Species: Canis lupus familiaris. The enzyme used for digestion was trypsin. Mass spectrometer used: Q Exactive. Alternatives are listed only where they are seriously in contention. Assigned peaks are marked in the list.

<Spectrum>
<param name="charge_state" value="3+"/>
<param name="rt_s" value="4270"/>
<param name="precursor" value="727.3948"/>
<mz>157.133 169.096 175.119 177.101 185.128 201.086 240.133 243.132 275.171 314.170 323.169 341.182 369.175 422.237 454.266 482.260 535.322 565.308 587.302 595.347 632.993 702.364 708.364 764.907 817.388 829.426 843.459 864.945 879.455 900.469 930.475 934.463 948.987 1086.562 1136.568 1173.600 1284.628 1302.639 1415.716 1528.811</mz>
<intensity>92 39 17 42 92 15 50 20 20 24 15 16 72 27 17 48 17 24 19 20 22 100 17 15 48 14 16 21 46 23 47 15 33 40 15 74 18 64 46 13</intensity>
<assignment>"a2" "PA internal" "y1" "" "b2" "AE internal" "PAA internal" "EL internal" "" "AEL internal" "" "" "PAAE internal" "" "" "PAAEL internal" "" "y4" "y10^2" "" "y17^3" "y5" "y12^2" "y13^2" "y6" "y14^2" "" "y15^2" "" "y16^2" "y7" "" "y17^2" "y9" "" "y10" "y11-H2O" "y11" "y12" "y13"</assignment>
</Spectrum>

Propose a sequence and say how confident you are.
ALVPAAELLESGVIDHNLYR - 0.99